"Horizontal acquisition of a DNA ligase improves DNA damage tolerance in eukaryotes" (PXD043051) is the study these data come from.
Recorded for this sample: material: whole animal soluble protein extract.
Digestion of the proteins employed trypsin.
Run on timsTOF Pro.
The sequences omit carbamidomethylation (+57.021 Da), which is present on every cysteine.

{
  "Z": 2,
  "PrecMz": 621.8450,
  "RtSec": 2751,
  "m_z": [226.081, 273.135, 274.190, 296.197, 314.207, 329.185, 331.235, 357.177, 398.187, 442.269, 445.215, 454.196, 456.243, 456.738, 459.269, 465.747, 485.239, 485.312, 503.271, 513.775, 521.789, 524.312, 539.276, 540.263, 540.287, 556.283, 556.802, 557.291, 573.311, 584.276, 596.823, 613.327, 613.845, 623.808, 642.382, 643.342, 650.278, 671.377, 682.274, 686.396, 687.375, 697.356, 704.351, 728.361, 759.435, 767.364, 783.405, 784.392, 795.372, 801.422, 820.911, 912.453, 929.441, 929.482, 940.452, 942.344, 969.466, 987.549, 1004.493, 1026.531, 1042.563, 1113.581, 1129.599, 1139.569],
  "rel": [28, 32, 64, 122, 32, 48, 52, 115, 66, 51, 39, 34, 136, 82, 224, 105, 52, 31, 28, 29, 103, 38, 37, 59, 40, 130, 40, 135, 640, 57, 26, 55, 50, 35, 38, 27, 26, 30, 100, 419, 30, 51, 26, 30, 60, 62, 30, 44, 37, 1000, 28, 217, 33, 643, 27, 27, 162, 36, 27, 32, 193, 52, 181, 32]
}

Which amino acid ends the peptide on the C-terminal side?
R, that is, arginine.

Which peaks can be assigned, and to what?
mz,ion
274.190,y2+
459.269,y4+
573.311,y5+
686.396,y6+
801.422,y7+
929.482,y8+
1042.563,y9+
521.789,y9++
1129.599,y10+
314.207,b3+
442.269,b4+
557.291,b5+
556.283,y5-NH3+
783.405,y7-H2O+
784.392,y7-NH3+
912.453,y8-NH3+
456.243,y8-H2O++
456.738,y8-NH3++
296.197,b3-H2O+
539.276,b5-H2O+
540.263,b5-NH3+
613.327,precursor-NH3++
329.185,internal SIQ
357.177,internal IQD

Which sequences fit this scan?
LSIQDINGQVR [99%]

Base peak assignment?
m/z 801.422: y7+, the last 7 residues (DINGQVR), charge 1+.